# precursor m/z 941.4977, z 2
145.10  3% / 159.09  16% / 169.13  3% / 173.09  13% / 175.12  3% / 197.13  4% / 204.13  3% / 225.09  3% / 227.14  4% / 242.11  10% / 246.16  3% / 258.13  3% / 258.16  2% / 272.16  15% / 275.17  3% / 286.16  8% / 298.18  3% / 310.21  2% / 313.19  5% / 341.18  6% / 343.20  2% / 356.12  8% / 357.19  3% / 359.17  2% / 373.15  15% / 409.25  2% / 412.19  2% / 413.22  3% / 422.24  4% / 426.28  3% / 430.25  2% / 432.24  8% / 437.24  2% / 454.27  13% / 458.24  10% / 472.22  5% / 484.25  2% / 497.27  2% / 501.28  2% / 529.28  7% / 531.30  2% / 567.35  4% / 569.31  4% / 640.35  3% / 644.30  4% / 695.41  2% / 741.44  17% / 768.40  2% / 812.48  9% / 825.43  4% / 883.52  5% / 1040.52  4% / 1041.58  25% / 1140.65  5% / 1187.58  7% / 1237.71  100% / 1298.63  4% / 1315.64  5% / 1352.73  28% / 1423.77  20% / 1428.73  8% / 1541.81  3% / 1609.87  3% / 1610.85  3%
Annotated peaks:
y2+: 204.13
y3+: 275.17
y4+: 422.24
y5+: 569.31
y6+: 640.35
y8+: 768.40
y9+: 825.43
y9++: 413.22
y11+: 1040.52
y12+: 1187.58
y13+: 1315.64
y14+: 1428.73
y15+: 1541.81
b2+: 242.11
b3+: 341.18
b4+: 454.27
b5+: 567.35
b6+: 695.41
y13-NH3+: 1298.63
a3+: 313.19
internal-PVI: 310.21
Best candidate: [Carbamidomethyl]-SPVILQFSQGGAAFFAGK, probability 70%
Neutral mass: 1880.981 Da

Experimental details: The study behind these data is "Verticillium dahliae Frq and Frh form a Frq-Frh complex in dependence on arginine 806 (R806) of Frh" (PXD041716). In terms of species, the sample is from Verticillium dahliae JR2. The sample was digested using trypsin. The measurements were made on Q Exactive HF. Peaks come from MaxQuant's processed lists, in which most multiply charged fragments are given as 1+.